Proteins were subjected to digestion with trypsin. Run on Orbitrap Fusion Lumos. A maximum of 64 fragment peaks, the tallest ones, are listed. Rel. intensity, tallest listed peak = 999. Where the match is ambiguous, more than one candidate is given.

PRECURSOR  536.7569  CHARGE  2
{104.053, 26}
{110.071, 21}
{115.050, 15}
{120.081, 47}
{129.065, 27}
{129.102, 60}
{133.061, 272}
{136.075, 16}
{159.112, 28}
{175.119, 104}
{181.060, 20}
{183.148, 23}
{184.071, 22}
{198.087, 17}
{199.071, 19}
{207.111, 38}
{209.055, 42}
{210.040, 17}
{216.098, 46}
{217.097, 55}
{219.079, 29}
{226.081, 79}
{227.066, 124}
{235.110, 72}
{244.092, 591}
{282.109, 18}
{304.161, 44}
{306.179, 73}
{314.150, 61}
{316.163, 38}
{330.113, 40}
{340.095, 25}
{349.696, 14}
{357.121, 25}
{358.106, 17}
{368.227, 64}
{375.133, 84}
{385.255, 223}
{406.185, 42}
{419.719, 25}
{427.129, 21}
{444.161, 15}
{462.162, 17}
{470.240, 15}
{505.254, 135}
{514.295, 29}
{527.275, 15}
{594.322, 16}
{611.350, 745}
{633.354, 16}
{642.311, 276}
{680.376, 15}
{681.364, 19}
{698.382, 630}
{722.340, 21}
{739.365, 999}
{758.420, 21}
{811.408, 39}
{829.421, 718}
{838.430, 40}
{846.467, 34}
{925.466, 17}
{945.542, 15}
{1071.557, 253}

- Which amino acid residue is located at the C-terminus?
  Arginine, symbol R.

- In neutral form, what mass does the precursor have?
  It is 1071.499 Da, since (m/z − 1.00728) × 2 gives that value.

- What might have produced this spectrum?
  DQMSPEPIR (very high)

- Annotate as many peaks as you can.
  y5 611.350, y7 829.421, y6 698.382, b2 244.092, y3 385.255, b2-NH3 227.066, y1 175.119, b3 375.133, b2-H2O 226.081, y5²⁺ 306.179, y3-NH3 368.227, a2 216.098, y7-H2O 811.408, y4 514.295, int. MS 219.079, imm(M) 104.053, b3-H2O 357.121, b4 462.162, b3-NH3 358.106, y5-NH3 594.322, y8-H2O²⁺ 470.240, y6-H2O 680.376, y6²⁺ 349.696

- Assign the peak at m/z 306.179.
  m/z 306.179 = y5²⁺; the last 5 residues (PEPIR), charge 2+.

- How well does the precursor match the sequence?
  Referenced to the computed m/z of 536.7582, the error is -2.5 ppm.

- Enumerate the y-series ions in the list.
  y1, y3, y4, y5, y6 and y7.